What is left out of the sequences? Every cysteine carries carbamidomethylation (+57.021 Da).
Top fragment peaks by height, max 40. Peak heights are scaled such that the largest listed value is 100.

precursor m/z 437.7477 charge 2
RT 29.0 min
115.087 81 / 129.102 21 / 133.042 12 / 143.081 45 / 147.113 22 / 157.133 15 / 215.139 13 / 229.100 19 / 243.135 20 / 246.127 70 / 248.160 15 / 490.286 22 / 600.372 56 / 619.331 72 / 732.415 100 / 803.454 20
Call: AALEELTK
How sure: secure, 99%
Other candidates: none in contention
Modified residues: none
Formula: C38H67N9O14
Intensity explained: 71%
Bonds covered: 6 of 7
Neutral mass: 873.481 Da
Order not fixed by the main ion series: E5-L6
Interpreted peaks: 115.087 = a2, 129.102 = y1-18, 143.081 = b2, 147.113 = y1, 215.139 = int(LT), 243.135 = int(LE), 248.160 = y2, 490.286 = y4, 619.331 = y5, 732.415 = y6, 803.454 = y7

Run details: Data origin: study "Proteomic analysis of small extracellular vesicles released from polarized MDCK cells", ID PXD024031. Taxon: Canis lupus familiaris. Recorded for this sample: strain: MDCK; material: small extracellular vesicles (100,000 g pellet) from conditioned medium; medium: culture medium without fetal bovine serum. Proteins were subjected to digestion with trypsin. Spectra from Q Exactive.